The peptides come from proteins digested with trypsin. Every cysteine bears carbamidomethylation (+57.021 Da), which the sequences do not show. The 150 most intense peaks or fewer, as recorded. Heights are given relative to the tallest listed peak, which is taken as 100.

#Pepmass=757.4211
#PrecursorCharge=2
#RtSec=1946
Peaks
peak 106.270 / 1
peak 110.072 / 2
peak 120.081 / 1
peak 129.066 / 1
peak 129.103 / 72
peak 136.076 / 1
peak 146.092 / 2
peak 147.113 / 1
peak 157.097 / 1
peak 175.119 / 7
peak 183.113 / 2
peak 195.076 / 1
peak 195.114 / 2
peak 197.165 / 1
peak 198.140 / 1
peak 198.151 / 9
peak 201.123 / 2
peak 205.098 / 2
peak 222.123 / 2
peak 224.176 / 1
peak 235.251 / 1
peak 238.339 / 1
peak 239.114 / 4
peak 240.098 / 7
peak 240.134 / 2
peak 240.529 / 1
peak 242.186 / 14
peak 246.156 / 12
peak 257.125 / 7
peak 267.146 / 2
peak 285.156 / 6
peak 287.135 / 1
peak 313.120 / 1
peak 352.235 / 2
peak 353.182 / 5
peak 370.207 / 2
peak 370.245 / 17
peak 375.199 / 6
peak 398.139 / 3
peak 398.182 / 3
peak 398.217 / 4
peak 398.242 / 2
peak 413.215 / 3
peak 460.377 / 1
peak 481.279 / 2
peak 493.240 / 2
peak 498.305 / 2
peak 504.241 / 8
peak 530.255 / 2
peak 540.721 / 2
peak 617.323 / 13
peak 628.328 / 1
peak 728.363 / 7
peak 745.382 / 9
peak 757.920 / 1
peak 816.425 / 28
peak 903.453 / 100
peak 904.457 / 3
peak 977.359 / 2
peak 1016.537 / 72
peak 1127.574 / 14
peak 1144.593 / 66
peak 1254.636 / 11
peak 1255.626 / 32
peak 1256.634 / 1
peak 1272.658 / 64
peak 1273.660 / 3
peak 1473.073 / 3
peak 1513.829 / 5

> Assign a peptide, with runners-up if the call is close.
IKQQLSAQLEEAR
Probability correct: 0.99
Lower-ranked matches: -

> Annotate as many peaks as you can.
175.119 → y1
183.113 → internal LS-H2O
201.123 → internal LS
224.176 → b2-H2O
242.186 → b2
246.156 → y2
257.125 → internal QQ
287.135 → internal SAQ
352.235 → b3-H2O
370.207 → internal QQL
370.245 → b3
375.199 → y3
481.279 → b4-NH3
498.305 → b4
504.241 → y4
617.323 → y5
728.363 → y6-NH3
745.382 → y6
816.425 → y7
903.453 → y8
904.457 → y8 isotope
1016.537 → y9
1127.574 → y10-NH3
1144.593 → y10
1254.636 → y11-H2O
1255.626 → y11-NH3
1256.634 → y11-NH3 isotope
1272.658 → y11
1273.660 → y11 isotope
1513.829 → p

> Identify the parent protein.
Paramyosin (A0A3Q0KIP4), residues 1290 to 1302 (shared; other genes: 3).

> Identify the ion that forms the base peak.
The ion observed at m/z 903.453 is y8. It represents the last 8 residues (SAQLEEAR), charge 1+.

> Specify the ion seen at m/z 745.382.
At m/z 745.382 the ion is y6, which denotes the last 6 residues (QLEEAR), charge 1+.

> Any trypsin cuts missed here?
1, namely after K2.